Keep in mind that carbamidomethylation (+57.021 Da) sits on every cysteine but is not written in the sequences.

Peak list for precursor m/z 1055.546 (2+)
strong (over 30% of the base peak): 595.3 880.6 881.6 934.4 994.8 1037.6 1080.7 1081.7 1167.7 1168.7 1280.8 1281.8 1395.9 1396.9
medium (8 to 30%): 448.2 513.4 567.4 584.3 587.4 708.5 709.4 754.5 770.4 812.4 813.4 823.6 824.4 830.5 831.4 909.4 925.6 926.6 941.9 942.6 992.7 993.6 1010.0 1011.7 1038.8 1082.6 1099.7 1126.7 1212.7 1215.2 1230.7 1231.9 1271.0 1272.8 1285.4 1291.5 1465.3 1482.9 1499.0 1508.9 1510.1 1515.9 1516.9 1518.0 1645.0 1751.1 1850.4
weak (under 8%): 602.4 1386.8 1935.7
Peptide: ATAPNFLDLSSIGDLFSVSR (99%)
Modifications: none
Explained intensity: 57%
Backbone bonds with an ion: 12 of 19
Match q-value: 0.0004
Residues whose order the peaks leave open: A1-A3, P4-F6, S17-R20
Ions assigned:
* 448.2 = y4
* 595.3 = y5
* 708.5 = y6
* 823.6 = y7
* 880.6 = y8
* 993.6 = y9
* 1080.7 = y10
* 1167.7 = y11
* 1280.8 = y12
* 1395.9 = y13
* 1508.9 = y14
* 934.4 = y17 2+
* 602.4 = b6
* 830.5 = b8
* 1230.7 = b12
* 1515.9 = b15
* 812.4 = b8-H2O
* 925.6 = b9-H2O
* 1099.7 = b11-H2O
* 1212.7 = b12-H2O
* 1645.0 = b16-H2O
* 584.3 = b6-H2O or y11 2+
* 831.4 = b8 isotope
* 881.6 = y8 isotope
* 1168.7 = y11 isotope
* 1231.9 = b12 isotope
* 1396.9 = y13 isotope
* 1510.1 = y14 isotope

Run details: Sample origin: Populus tremula x Populus alba. The study asks whether poplar LYM2 paralogs and PcLYM2-2 splice variants are made as proteins and bind chitin. Leaf protein extracts of soil-grown grey poplar were enriched on chitin magnetic beads, and the pull-downs were separated by SDS-PAGE, digested in-gel and analysed by LC-MS/MS; there is no control group. Sample conditions: strain: INRA 717-1B4; material: leaf; extract: chitin bead affinity pull-down, SDS-PAGE gel slice in-gel tryptic digest. The peptides come from proteins digested with trypsin. What were the spectra measured on? LTQ Orbitrap Velos. The fragment scans are low resolution (about ±0.5 m/z).